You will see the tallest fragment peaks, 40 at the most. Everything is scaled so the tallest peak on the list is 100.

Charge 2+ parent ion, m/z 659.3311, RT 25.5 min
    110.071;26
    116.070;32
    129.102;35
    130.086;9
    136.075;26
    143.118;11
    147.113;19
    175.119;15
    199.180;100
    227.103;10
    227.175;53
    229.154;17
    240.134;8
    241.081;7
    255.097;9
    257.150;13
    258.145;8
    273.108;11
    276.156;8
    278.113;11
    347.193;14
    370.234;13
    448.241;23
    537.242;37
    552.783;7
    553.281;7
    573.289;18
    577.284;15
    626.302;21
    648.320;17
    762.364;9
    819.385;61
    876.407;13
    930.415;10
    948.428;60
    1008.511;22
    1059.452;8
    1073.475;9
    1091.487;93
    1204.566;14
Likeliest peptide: ILE(me)EGNAETAEK (confidence 90%)
Formula: C55H92N14O23
Calculated monoisotopic mass: 1316.6460 Da
Precursor mass error: +1.3 ppm
Share of listed intensity explained: 73%
Order taken from the database: none
Marked peaks: {"199.180": "a2+", "1091.487": "y10+", "819.385": "y8+", "948.428": "y9+", "227.175": "b2+", "537.242": "y10-H2O++", "129.102": "y1-H2O+", "448.241": "y4+", "147.113": "y1+", "229.154": "LE(me)-CO internal", "648.320": "y6+", "577.284": "y5+", "1204.566": "y11+", "347.193": "y3+", "370.234": "b3+", "257.150": "LE(me) internal", "273.108": "E(me)E internal", "930.415": "y9-H2O+", "255.097": "E(me)E-H2O internal", "762.364": "y7+", "1073.475": "y10-H2O+", "130.086": "y1-NH3+", "258.145": "y2-H2O+", "276.156": "y2+"}

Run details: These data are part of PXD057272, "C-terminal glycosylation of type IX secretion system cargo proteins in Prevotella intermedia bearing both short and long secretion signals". The sample was taken from Prevotella intermedia ATCC 25611 = DSM 20706. Experimental condition: strain: ATCC 25611; medium: brain-heart infusion and tryptic soy broth with hemin, vitamin K and cysteine; time: 24 h growth. For digestion, trypsin was used. Mass spectrometer: Orbitrap Fusion Lumos.